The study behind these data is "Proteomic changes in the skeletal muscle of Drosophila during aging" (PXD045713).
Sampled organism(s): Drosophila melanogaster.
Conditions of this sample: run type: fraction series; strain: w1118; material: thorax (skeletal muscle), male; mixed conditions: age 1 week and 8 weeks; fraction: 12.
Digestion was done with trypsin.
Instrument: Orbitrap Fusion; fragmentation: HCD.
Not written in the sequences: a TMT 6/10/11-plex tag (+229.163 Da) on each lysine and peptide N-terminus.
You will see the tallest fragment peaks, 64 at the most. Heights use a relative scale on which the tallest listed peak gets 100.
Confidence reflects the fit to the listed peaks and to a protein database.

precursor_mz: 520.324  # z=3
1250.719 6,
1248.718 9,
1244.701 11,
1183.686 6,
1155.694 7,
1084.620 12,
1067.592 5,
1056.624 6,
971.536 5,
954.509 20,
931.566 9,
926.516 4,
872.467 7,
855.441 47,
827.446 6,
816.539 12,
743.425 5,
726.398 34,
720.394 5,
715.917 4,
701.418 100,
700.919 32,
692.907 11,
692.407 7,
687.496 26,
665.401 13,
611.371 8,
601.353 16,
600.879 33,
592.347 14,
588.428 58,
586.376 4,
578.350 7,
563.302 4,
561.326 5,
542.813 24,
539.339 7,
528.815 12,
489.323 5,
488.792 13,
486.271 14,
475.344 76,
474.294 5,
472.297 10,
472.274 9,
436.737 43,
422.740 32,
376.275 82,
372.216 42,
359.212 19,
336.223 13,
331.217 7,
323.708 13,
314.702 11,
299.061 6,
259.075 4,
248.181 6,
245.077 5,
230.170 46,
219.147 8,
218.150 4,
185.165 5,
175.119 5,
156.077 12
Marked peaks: 376.28 = y1; 475.34 = y2; 588.43 = y3; 855.44 = b5-NH3; 230.17 = whole tag; 436.74 = b5(2+); 372.22 = b4(2+); 726.40 = b4-NH3; 600.88 = y8(2+); 687.50 = y4; 542.81 = b7(2+); 954.51 = b6-NH3; 359.21 = b1; 592.35 = b8(2+); 486.27 = b6(2+); 816.54 = y5; 1084.62 = b7; 314.70 = b3(2+); 472.30 = b2; 931.57 = y6; 611.37 = b3-NH3; 331.22 = a1; 1155.69 = a8; 872.47 = b5; 1183.69 = b8; 1056.62 = a7; 971.54 = b6; 1067.59 = b7-NH3; 743.43 = b4; 245.08 = int. DE
Interpretation: ELRDEVLVK (0.99)
Mods: only the fixed ones
Bond coverage: 8 of 8
From protein: SUMO-activating enzyme subunit (Uba2, Q7KJV6)
Organism: Drosophila melanogaster